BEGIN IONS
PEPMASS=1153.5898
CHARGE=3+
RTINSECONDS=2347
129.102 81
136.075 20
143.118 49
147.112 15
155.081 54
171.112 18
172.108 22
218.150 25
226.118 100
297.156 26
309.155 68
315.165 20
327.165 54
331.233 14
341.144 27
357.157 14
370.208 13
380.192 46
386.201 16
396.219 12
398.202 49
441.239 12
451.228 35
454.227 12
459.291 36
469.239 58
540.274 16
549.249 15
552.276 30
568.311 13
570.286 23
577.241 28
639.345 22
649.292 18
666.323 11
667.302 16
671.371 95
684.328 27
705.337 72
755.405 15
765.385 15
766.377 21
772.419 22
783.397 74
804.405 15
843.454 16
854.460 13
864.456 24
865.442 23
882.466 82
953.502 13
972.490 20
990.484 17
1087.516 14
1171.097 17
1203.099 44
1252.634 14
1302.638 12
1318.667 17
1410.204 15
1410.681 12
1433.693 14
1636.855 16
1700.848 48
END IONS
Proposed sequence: PGATAATNVLPGMAGYKAGPTVDQSLM(ox)ATPDQIAK, 60%; or PGATAATNLVPGMAGYKAGPTVDQSLM(ox)ATPDQIAK, 15%
These differ by one swap of neighbours.
Neutral mass: 3457.748 Da
Fragment annotation for the first candidate: b3 at 226.118 | y6 at 671.371 | y1-H2O at 129.102 | b9 at 783.397 | b4-H2O at 309.155 | b6 at 469.239 | b4 at 327.165 | b2 at 155.081 | b5 at 398.202 | b5-H2O at 380.192 | y4 at 459.291 | b6-H2O at 451.228 | b7-H2O at 552.276 | internal PGMAGY at 577.241 | b8 at 684.328 | internal PDQ at 341.144 | internal TNV-H2O at 297.156 | y2 at 218.150 | b7 at 570.286 | y7 at 772.419 | b9-NH3 at 766.377 | Imm-Y at 136.075 | internal TNV at 315.165 | y12 at 1318.667 | y9 at 990.484 | y8 at 843.454 | b8-NH3 at 667.302 | internal ATNV at 386.201 | b9-H2O at 765.385 | a9 at 755.405 | y1 at 147.112 | y3 at 331.233 | internal PGMA at 357.157 | b14 at 1252.634 | y13 at 1433.693 | a5 at 370.208 | internal PDQI at 454.227 | b8-H2O at 666.323

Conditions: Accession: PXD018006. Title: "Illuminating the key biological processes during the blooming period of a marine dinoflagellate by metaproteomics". Derived from Prorocentrum donghaiense. Experimental condition: material: cells (field phytoplankton); setting: coastal sea, dinoflagellate bloom area; extract: tryptic peptides, high-pH reversed-phase fraction. Protein digestion was performed with trypsin. MS2 spectra: HCD, acquired on Q Exactive HF.